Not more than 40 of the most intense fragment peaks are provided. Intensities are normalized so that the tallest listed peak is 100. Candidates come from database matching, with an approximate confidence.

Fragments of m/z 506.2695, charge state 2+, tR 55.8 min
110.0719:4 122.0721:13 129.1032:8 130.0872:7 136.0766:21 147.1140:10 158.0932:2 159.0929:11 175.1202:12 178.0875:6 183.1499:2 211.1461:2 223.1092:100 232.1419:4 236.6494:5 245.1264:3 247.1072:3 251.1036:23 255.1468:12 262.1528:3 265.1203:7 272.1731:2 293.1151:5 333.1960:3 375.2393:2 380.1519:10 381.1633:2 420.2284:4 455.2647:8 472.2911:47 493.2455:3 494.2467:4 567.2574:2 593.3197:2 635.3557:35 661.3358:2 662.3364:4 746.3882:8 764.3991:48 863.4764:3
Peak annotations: 147.1140 y1 +K | 333.1960 y2 +W | 420.2284 y3 +S | 493.2455 b4 | 129.1032 y1-H2O | 130.0872 y1-NH3 | 661.3358 b6-H2O | 110.0719 immonium H | 159.0929 immonium W
Rank 1: [Delta:H(2)C(2)]-HTDLVSWK [40%]; alternatively something else [60%]

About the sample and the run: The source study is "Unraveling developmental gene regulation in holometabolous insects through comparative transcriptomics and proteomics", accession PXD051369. This sample is of Bombyx mori origin. Experimental condition: material: whole animal; time: egg, freshly laid (white); stage: egg. Enzyme used for proteolysis: trypsin. These are HCD spectra acquired on Orbitrap Exploris 480.